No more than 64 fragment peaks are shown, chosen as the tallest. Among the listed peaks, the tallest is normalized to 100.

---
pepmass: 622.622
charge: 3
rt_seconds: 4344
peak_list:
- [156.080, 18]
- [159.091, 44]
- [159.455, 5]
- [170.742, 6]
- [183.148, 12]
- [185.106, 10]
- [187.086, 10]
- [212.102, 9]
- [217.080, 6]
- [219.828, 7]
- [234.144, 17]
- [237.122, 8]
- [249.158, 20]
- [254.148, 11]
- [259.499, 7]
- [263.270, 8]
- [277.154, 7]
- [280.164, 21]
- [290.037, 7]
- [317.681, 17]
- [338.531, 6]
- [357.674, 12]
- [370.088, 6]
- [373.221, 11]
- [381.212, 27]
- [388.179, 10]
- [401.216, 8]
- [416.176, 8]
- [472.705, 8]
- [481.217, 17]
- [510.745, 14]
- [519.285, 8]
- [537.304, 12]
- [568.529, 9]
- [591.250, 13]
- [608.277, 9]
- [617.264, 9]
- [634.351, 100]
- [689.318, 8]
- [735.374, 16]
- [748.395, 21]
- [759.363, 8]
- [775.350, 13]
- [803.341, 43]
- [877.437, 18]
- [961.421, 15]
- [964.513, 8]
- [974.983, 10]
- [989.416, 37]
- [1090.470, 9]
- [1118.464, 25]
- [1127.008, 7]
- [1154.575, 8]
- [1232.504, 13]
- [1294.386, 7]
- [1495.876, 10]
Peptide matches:
#1 (+26)-DGDRFWWENPGVFSK (low)
Observed mass: 1864.844 Da
What each peak is: 159.091 imm W, 212.102 int. NP, 234.144 y2, 254.148 int. PGV, 317.681 y6(2+), 381.212 y3, 401.216 int. PGVF, 519.285 y5-H2O, 537.304 y5, 617.264 b5, 634.351 y6, 748.395 y7, 775.350 a6, 803.341 b6, 877.437 y8, 961.421 a7, 989.416 b7, 1090.470 a8, 1118.464 b8, 1232.504 b9

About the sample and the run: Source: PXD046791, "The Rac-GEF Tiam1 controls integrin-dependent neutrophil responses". Taxonomy: Mus musculus. Proteins were proteolysed with trypsin. Peptides were fragmented with HCD and the spectra were recorded on Orbitrap Fusion Lumos.